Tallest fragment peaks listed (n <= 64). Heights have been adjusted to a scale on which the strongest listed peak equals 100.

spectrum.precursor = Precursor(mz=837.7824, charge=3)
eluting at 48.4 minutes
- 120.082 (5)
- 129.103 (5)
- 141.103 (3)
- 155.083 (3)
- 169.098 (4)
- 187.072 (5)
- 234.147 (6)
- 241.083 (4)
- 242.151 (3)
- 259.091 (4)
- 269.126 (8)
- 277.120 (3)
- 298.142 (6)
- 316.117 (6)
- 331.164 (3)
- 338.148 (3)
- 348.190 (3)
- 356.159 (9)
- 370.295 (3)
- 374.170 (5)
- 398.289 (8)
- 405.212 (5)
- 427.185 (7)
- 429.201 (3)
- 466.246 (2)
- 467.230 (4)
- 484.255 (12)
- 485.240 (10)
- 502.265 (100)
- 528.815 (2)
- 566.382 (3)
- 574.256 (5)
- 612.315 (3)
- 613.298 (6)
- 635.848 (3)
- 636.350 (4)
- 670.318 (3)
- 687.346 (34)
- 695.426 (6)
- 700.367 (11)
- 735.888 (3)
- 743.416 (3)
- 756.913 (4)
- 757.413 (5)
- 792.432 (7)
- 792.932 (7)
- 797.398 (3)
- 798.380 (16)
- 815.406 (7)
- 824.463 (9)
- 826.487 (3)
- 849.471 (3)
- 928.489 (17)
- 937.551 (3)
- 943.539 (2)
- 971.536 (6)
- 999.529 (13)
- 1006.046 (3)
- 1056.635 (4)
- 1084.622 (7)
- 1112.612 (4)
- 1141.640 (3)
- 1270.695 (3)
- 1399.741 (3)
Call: RKLPAEEFLGEELALQGQPGNSK
Assignment confidence: 0.99
Alternative assignments: none in contention
Precursor error: +5.0 ppm; Protein: Zinc finger and BTB domain-containing protein 39 (ZBTB39, O15060); Position in protein: 582-604; Protein's organism: Homo sapiens; Measured neutral mass: 2510.325 Da
Assignments:
- 502.265: y5
- 687.346: y7
- 928.489: y9
- 798.380: y8-NH3
- 999.529: y10
- 484.255: y5-H2O
- 700.367: b12(2+)
- 485.240: y5-NH3
- 824.463: b7
- 356.159: int PGNS
- 269.126: int PGN
- 398.289: b3
- 1084.622: b9
- 792.932: b14(2+) iso1
- 427.185: int PAEE
- 815.406: y8
- 792.432: b14(2+)
- 971.536: b8
- 234.147: y2
- 613.298: y6-NH3
- 298.142: int PAE
- 695.426: b6
- 316.117: int GEE
- 757.413: b13(2+) iso1
- 405.212: y4
- 120.082: Imm-F
- 574.256: int PAEEF
- 187.072: int GE
- 129.103: y1-H2O
- 756.913: b13(2+)
- 169.098: int PA
- 1112.612: y11
- 636.350: b11(2+) iso1
- 1399.741: b12
- 797.398: y8-H2O
- 348.190: y3
- 242.151: int LQ
- 429.201: int LGEE
- 670.318: y7-NH3
- 635.848: b11(2+)
- 612.315: y6-H2O
- 155.083: int PG
- 1270.695: b11
- 141.103: int PA-CO
- 1141.640: b10
- 370.295: a3
- 566.382: b5
- 331.164: y3-NH3
- 277.120: int EF
- 943.539: a8

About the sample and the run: Species: Homo sapiens. Peptides were generated by digestion with trypsin. Note that fragmentation was by HCD.